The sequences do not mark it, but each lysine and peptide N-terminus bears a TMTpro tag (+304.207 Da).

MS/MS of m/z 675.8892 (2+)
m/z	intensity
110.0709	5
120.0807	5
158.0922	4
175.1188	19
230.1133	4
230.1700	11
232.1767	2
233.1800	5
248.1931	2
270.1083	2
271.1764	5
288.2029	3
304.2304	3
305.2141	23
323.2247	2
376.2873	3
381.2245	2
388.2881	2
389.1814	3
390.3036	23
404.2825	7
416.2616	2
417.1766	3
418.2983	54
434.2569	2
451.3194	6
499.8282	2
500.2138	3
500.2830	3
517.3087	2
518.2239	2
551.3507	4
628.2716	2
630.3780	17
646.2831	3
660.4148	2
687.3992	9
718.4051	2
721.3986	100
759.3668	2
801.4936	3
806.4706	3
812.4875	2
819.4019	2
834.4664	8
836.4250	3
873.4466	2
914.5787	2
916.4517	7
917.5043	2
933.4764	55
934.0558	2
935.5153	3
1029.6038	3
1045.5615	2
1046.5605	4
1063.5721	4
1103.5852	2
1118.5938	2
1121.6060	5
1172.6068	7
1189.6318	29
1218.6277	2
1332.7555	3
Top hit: LPDGFTQLR [firm, 99%]
Modified residues: only the fixed ones | Molecular formula: C55[13C]7H100N14[15N]2O17 | Calculated monoisotopic mass: 1349.7628 Da | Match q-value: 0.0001 | Protein: Protein scribble homolog (Scrib, Q80U72) | Protein's organism: Mus musculus | Precursor neutral mass: 1349.764 Da
Explained peaks: immonium F 120.0807, y1-NH3 158.0922, y1 175.1188, internal TQ 230.1133, internal PDG 270.1083, y2-NH3 271.1764, y2 288.2029, whole tag 305.2141, a1 390.3036, y3 416.2616, internal PDGF 417.1766, b1 418.2983, y4-NH3 500.2830, y4 517.3087, internal PDGFT 518.2239, b3 630.3780, internal PDGFTQ 646.2831, b4 687.3992, y6 721.3986, a5 806.4706, y7-NH3 819.4019, b5 834.4664, y7 836.4250, y8-NH3 916.4517, b6-H2O 917.5043, y8 933.4764, b6 935.5153, b7-H2O 1045.5615, b7 1063.5721

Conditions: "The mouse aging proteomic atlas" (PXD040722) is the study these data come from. Sample source (organism): Mus musculus. Conditions of this sample: strain: C57BL/6J; genotype: wild type; mixed in run: ages 6, 15, 24 and 30 months. Proteins were proteolysed with trypsin. The instrument used was Orbitrap Fusion Lumos.